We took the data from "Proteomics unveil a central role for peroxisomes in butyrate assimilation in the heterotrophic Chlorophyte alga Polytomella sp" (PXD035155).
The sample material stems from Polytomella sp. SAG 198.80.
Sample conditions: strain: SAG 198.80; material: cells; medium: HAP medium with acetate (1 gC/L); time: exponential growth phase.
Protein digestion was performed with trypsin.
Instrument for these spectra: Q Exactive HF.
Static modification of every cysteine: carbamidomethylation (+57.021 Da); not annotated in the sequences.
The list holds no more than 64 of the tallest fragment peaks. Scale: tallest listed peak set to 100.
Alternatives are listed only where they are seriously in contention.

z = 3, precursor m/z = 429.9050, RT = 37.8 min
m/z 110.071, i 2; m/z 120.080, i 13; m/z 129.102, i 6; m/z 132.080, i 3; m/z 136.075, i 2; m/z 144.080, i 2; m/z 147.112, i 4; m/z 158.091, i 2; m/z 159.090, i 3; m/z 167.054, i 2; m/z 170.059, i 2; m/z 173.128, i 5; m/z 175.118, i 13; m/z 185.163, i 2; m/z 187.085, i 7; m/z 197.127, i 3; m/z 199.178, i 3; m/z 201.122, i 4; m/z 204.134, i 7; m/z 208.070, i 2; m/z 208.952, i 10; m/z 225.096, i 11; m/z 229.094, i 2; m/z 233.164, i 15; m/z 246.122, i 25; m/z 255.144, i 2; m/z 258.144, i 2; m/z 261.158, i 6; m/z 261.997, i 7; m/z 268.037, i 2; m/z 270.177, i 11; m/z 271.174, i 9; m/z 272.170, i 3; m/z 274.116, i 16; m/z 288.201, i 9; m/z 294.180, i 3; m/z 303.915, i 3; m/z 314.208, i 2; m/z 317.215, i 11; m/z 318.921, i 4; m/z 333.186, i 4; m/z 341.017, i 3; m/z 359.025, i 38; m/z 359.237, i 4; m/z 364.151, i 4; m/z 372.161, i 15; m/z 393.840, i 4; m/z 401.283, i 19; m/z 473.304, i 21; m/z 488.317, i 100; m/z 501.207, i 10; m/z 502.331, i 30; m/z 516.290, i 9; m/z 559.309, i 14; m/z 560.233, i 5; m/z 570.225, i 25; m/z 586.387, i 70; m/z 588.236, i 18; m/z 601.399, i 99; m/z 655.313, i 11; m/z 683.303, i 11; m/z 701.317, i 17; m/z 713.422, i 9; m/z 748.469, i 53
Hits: {"SHFESLVSLIR": "99%"}
Modified residues: none
Formula: C58H94N16O17
Theoretical neutral mass: 1286.6983 Da
Precursor error: -4.0 ppm
Bonds covered: 9 of 10
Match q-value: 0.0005
Precursor neutral mass: 1286.693 Da
Order not shown by the fragments: S1-H2
Fragment annotation: [(110.071, "imm(H)"), (120.080, "imm(F)"), (158.091, "y1-NH3"), (175.118, "y1"), (225.096, "b2"), (271.174, "y2-NH3"), (288.201, "y2"), (372.161, "b3"), (401.283, "y3"), (488.317, "y4"), (501.207, "b4"), (570.225, "b5-H2O"), (588.236, "b5"), (683.303, "b6-H2O"), (701.317, "b6")]